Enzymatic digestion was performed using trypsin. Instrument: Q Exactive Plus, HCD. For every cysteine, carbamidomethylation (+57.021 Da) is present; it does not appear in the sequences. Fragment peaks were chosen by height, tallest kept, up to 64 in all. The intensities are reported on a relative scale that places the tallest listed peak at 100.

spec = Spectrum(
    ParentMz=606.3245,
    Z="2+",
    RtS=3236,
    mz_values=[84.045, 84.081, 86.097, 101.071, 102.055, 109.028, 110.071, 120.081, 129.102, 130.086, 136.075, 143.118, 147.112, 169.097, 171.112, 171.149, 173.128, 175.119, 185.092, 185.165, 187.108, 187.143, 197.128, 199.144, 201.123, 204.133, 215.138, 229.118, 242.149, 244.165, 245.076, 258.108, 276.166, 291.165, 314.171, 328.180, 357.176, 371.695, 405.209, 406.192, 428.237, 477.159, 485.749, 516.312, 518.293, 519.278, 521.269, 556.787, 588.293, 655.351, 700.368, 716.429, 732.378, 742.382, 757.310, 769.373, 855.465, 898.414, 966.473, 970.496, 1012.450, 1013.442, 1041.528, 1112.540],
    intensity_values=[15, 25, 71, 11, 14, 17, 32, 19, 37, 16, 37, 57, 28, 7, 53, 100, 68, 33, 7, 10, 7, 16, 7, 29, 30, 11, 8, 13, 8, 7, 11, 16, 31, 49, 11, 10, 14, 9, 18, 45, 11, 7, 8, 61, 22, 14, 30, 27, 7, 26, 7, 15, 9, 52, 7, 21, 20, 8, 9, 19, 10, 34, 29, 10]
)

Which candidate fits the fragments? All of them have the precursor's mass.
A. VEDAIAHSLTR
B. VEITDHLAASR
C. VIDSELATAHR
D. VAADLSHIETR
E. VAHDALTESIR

The answer is D.

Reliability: 0.99
Peak assignments: 84.045 = imm E-H2O, 86.097 = imm L/I, 102.055 = imm E, 110.071 = imm H, 143.118 = a2, 171.112 = b2, 175.119 = y1, 242.149 = b3, 258.108 = internal-AAD, 276.166 = y2, 328.180 = y5++, 357.176 = b4, 371.695 = y6++, 405.209 = y3, 428.237 = y7++, 485.749 = y8++, 518.293 = y4, 521.269 = y9++, 556.787 = y10++, 655.351 = y5, 742.382 = y6, 855.465 = y7, 970.496 = y8, 1041.528 = y9